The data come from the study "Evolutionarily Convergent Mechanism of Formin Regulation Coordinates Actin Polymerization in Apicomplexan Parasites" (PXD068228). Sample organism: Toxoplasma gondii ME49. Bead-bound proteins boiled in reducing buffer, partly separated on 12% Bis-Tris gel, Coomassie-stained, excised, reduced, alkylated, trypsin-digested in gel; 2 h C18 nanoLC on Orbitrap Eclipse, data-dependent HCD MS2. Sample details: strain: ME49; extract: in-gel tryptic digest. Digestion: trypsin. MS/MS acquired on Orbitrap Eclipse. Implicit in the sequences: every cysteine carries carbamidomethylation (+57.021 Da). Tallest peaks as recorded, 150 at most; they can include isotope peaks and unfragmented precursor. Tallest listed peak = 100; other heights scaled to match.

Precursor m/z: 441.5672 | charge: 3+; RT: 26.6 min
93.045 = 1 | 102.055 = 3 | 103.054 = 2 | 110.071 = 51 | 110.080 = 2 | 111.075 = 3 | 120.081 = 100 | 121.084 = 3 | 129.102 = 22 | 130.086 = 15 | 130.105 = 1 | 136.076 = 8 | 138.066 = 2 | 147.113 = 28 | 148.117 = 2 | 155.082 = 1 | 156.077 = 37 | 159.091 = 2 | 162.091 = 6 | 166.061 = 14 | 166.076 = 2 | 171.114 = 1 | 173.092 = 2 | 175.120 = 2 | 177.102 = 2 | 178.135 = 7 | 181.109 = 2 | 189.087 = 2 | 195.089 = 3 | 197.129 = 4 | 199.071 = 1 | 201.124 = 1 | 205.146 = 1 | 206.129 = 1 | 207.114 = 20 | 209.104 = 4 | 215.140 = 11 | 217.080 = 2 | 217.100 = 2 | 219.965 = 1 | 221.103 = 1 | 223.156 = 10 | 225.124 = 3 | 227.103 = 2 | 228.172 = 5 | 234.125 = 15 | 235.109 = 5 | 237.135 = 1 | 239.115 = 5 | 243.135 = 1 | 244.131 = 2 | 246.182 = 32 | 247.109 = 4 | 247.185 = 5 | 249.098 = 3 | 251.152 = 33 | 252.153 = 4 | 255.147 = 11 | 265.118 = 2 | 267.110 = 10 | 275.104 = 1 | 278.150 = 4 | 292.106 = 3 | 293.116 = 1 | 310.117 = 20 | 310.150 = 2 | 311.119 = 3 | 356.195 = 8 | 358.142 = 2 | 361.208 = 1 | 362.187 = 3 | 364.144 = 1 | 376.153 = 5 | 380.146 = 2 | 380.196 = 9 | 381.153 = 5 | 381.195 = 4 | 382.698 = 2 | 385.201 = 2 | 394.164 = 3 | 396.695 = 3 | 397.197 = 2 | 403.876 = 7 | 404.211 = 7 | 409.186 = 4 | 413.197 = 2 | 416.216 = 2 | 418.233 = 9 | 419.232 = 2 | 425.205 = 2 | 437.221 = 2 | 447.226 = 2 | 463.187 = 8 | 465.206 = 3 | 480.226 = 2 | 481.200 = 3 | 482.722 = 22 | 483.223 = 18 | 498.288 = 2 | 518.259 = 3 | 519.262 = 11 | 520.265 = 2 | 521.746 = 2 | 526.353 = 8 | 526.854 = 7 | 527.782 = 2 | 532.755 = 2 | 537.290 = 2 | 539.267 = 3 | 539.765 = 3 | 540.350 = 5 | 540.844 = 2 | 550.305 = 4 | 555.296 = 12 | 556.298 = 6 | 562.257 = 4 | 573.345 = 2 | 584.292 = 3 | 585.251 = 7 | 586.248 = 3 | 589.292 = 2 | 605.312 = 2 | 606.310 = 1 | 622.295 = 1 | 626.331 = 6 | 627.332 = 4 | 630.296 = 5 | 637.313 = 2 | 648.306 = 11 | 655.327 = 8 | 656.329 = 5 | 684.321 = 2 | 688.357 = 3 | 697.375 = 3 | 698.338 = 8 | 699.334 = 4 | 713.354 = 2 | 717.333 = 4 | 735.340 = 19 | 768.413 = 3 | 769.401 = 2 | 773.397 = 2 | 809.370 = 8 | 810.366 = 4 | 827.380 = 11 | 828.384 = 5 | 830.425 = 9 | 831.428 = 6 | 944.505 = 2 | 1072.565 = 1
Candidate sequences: {"LHELGFAHGDVK": "99%"}
Calculated mass: 1321.6779 Da | Intensity explained: 54% | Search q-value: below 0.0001 | Protein match: non-specific serine/threonine protein kinase (ROP16, A0A125YY08) | Protein positions: 530-541 | Protein's organism: Toxoplasma gondii | Residues whose order the peaks leave open: none
Peaks accounted for: 147.113 y1+ | 246.182 y2+ | 361.208 y3+ | 181.109 y3++ | 418.233 y4+ | 555.296 y5+ | 278.150 y5++ | 626.331 y6+ | 773.397 y7+ | 830.425 y8+ | 1072.565 y10+ | 605.312 y11++ | 403.876 y11+++ | 251.152 b2+ | 380.196 b3+ | 550.305 b5+ | 697.375 b6+ | 768.413 b7+ | 539.267 b10++ | 129.102 y1-H2O+ | 130.086 y1-NH3+ | 228.172 y2-H2O+ | 537.290 y5-H2O+ | 527.782 y10-H2O++ | 362.187 b3-H2O+ | 223.156 a2+ | 171.114 int LG | 195.089 int HG | 209.104 int AH | 215.140 int EL-CO | 225.124 int EL-H2O | 239.115 int HE-CO | 243.135 int EL | 249.098 int HE-H2O | 267.110 int HE | 310.117 int HGD | 381.153 int AHGD | 409.186 int HGDV | 413.197 int GFAH | 437.221 int HELG | 447.226 int ELGF | 102.055 E immonium | 110.071 H immonium | 120.081 F immonium | 111.075 H immonium iso1 | 121.084 F immonium iso1 | 130.105 y1-H2O+ iso1 | 148.117 y1+ iso1 | 247.185 y2+ iso1 | 252.153 b2+ iso1 | 311.119 int HGD iso1 | 381.195 b3+ iso1 | 404.211 y11+++ iso1 | 419.232 y4+ iso1 | 539.765 b10++ iso1 | 556.298 y5+ iso1 | 627.332 y6+ iso1 | 831.428 y8+ iso1